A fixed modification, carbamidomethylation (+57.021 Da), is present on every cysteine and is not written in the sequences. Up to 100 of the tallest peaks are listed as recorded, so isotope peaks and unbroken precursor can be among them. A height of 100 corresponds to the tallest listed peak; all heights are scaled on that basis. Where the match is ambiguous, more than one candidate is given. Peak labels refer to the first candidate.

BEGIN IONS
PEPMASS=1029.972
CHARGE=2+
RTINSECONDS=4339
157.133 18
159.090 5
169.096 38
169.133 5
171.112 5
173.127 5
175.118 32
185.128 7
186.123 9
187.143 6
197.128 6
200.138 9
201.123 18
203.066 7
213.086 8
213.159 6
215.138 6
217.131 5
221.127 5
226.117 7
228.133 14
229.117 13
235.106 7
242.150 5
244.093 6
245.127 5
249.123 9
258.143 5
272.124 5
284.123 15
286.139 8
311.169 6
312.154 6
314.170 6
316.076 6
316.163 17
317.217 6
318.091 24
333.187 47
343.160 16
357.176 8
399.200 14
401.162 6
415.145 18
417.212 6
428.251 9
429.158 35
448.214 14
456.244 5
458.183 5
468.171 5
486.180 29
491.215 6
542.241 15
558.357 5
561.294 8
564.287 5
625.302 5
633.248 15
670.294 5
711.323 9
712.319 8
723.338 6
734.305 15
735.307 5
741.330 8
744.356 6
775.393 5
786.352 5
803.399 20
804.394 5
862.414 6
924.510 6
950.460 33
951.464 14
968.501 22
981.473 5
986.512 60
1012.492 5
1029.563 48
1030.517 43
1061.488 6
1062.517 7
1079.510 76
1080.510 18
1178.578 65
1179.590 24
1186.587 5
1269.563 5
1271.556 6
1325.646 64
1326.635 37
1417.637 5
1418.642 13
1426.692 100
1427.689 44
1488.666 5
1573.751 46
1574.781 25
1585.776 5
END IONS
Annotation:
m/z 169.096: int PA
m/z 175.118: y1
m/z 201.123: int VE-CO
m/z 203.066: b2
m/z 213.086: int DP
m/z 221.127: int FT-CO
m/z 229.117: int VE
m/z 242.150: int QL
m/z 249.123: int FT
m/z 284.123: int DPA
m/z 316.163: y3-NH3
m/z 318.091: b3
m/z 333.187: y3
m/z 357.176: int QLD
m/z 415.145: b4
m/z 417.212: int PAFT
m/z 448.214: y4
m/z 458.183: a5
m/z 468.171: b5-H2O
m/z 486.180: b5
m/z 561.294: y5
m/z 633.248: b6
m/z 734.305: b7
m/z 735.307: b7 iso1
m/z 803.399: y7
m/z 862.414: y15-H2O(2+)
m/z 950.460: y8
m/z 951.464: y8 iso1
m/z 1061.488: y9-H2O
m/z 1079.510: y9
m/z 1080.510: y9 iso1
m/z 1178.578: y10
m/z 1179.590: y10 iso1
m/z 1325.646: y11
m/z 1426.692: y12
m/z 1427.689: y12 iso1
m/z 1573.751: y13
Leading candidate: SDDPAFTFVEFNQLDSAR
Estimated confidence: 0.99
Calculated mass: 2057.9330 Da; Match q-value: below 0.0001; From protein: Uncharacterized protein (PHATR_10319, B5Y4R1); Precursor neutral mass: 2057.929 Da

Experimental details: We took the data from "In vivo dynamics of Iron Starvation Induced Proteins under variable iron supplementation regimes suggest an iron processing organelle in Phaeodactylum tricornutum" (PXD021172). Species sampled: Phaeodactylum tricornutum. Experimental condition: material: cells. Protein cleavage by trypsin. Data were collected on Q Exactive Plus.